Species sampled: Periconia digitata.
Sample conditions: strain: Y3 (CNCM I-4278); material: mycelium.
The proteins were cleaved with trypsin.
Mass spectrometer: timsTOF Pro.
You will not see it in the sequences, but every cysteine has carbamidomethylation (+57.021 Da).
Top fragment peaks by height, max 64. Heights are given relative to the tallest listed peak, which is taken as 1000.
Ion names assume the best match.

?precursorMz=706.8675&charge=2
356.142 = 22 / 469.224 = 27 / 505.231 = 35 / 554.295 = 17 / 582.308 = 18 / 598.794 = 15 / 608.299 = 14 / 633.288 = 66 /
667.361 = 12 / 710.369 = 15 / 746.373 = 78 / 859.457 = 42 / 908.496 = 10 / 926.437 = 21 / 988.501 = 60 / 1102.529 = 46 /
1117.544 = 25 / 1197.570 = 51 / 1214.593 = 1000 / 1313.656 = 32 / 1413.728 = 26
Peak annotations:
356.142: internal PEE
469.224: internal PEEL
505.231: y4
582.308: internal PEELL
598.794: y10-H2O(2+)
633.288: y5
667.361: b6
710.369: internal PEELLQ
746.373: y6
859.457: y7
908.496: b8
988.501: y8
1117.544: y9
1197.570: y10-NH3
1214.593: y10
1313.656: y11
What it could be:
* VVPEELLQTDNR (very strong, 99%)
Mods: none; Formula: C60H101N17O22; Precursor error: -7.3 ppm; Share of listed intensity explained: 92%; Bond coverage: 8 of 11; Source protein: Plasma membrane ATPase (PDIGIT_LOCUS4206, A0A9W4U9A9); Protein positions: 80-91